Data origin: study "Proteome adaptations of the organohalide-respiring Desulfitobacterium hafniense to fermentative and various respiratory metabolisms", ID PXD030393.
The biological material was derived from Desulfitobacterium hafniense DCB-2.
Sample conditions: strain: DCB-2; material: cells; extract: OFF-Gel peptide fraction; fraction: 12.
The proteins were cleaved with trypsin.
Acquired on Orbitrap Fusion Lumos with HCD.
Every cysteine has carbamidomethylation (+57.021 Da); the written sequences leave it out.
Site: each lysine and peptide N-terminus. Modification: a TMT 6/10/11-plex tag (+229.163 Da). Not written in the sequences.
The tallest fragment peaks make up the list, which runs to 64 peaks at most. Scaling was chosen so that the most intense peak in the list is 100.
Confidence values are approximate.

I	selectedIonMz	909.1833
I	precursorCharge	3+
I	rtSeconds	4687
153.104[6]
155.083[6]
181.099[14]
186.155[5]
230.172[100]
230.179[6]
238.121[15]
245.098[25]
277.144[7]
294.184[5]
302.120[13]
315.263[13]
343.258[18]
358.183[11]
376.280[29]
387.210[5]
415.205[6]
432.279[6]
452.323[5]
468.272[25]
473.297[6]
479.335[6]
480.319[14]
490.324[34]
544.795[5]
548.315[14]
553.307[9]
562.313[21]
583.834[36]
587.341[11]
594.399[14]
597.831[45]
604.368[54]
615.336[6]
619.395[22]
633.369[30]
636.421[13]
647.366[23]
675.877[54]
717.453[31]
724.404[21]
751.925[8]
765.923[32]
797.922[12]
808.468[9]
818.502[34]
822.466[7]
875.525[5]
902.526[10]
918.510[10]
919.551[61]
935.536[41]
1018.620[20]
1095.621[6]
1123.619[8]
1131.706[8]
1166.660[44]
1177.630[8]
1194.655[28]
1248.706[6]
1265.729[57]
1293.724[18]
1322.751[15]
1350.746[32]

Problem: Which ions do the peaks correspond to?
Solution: y1 at 376.280 | y2 at 490.324 | y3 at 604.368 | y4 at 717.453 | y5 at 818.502 | y6 at 919.551 | y7 at 1018.620 | y8 at 1131.706 | b1 at 343.258 | b2 at 480.319 | b3 at 636.421 | b6 at 935.536 | b6^2 at 468.272 | b8 at 1123.619 | b8^2 at 562.313 | b9 at 1194.655 | b9^2 at 597.831 | b10 at 1293.724 | b10^2 at 647.366 | b11 at 1350.746 | b11^2 at 675.877 | b12^2 at 724.404 | b13^2 at 797.922 | y2-17 at 473.297 | y3-17 at 587.341 | y6-17 at 902.526 | b3-17 at 619.395 | b6-17 at 918.510 | b8-18^2 at 553.307 | b9-17 at 1177.630 | a1 at 315.263 | a2 at 452.323 | a8 at 1095.621 | a9 at 1166.660 | a10 at 1265.729 | a11 at 1322.751 | GP internal at 155.083 | PM[Oxidation] internal at 245.098 | GPM[Oxidation] internal at 302.120 | PM[Oxidation]L internal at 358.183 | GPM[Oxidation]L internal at 415.205 | cleaved tag at 230.172

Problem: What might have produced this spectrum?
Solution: IHRPSDTSAVGPM[Oxidation]LVTTLNNK, near certain, 99%

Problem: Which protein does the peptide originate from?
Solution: Urocanate reductase (Dhaf_4309, B8FUP4), residues 161 to 181.